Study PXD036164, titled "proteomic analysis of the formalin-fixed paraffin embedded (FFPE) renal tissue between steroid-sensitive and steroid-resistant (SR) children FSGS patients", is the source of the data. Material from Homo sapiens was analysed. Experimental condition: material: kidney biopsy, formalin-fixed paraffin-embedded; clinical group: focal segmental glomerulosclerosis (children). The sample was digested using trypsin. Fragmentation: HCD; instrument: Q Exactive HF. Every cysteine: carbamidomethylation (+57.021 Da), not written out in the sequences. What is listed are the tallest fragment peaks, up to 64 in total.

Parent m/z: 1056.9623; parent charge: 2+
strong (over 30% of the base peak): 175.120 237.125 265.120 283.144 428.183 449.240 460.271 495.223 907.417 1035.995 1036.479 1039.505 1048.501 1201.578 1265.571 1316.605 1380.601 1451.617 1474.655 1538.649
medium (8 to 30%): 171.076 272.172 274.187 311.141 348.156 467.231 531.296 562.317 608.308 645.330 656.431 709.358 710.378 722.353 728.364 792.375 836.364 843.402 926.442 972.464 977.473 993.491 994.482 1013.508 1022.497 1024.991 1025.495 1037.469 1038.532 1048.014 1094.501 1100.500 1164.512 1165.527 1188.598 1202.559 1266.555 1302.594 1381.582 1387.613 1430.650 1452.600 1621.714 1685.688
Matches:
1. TYYFSADTQEDM(ox)NAWVR 99%
Modifications: oxidation on M12 | Formula: C93H129N23O32S | Theoretical neutral mass: 2111.8895 Da | Mass error: +9.7 ppm | Explained intensity: 36% | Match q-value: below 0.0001 | Protein match: Pleckstrin homology domain-containing family A member 7 (PLEKHA7, Q6IQ23) | Residues: 259-275 | Protein's organism: Homo sapiens | Order not shown by the fragments: T1-Y2, Q9-E10, M12-N13
Marked peaks: 175.120: y_1, 237.125: a_2, 265.120: b_2, 274.187: y_2, 428.183: b_3, 460.271: y_3, 531.296: y_4, 792.375: y_6, 907.417: y_7, 1164.512: y_9, 1265.571: y_10, 1380.601: y_11, 1451.617: y_12, 1474.655: y_13-CH4SO, 1538.649: y_13